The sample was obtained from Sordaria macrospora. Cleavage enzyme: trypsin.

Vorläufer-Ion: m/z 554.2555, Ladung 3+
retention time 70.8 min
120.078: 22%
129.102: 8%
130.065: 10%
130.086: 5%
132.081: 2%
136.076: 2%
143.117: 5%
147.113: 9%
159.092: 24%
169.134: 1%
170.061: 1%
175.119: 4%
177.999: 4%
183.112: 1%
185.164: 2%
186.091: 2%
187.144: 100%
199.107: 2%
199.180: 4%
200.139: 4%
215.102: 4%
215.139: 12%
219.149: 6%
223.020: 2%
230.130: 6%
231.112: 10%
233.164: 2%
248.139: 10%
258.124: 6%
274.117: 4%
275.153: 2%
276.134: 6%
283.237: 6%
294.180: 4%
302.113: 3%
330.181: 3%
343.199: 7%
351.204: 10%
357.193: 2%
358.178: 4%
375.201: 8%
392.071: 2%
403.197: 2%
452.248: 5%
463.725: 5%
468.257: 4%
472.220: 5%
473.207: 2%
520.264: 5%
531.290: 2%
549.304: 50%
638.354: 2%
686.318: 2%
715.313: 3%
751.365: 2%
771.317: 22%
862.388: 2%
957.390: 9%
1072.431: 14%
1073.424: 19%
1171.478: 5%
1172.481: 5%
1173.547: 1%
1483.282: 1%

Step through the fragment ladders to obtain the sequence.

The precursor at m/z 554.2555, charge 3+, has a neutral mass of 1659.745 Da.

Beginning at water plus a proton (19.018), read the y ions from the C-terminus:
y1 147.113: +128.095 = K
y2 294.180: +147.067 = F
y3 351.204: +57.024 = G
y4 452.248: +101.044 = T
y5 549.304: +97.056 = P
y6 771.317: +222.013 = C(+119.00)
y7 957.390: +186.073 = W
y8 1072.431: +115.041 = D
Delta (MH+ - last y): 588.32 = a stretch that the mass alone does not identify

b ladder as read from the N-terminus, with a proton (1.007) as the base:
b2 215.139: +214.132 = possibly L/I + T (order not shown)
b3 343.199: +128.060 = Q

The complement of y 1072.431 lies 246.13 from b 343.199: possibly F + V (order not shown)

Together the steps give [214.132]Q[246.13]DWC(+119.00)PTGFK, with each open stretch written as its mass.

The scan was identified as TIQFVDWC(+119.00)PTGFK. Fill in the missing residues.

214.132 Da is TI, whose residues add up to 214.132.
246.13 Da is FV, whose residues add up to 246.137.
The peptide's calculated mass is 1659.743 Da.

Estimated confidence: highly likely
Marked peaks:
ion	m/z
y1-H2O	129.102
y1-NH3	130.086
y1	147.113
immonium W	159.092
a2	187.144
internal-PT	199.107
internal-VD	215.102
b2	215.139
internal-QF-CO	248.139
internal-DW-CO	274.117
y5²⁺	275.153
internal-QF	276.134
y2	294.180
internal-DW	302.113
b3	343.199
y3	351.204
internal-QFV	375.201
internal-PTGF	403.197
y4	452.248
y5-H2O	531.290
y5	549.304
y11-NH3²⁺	715.313
y6	771.317
y7	957.390
y8	1072.431
y9	1171.478
y9+i	1172.481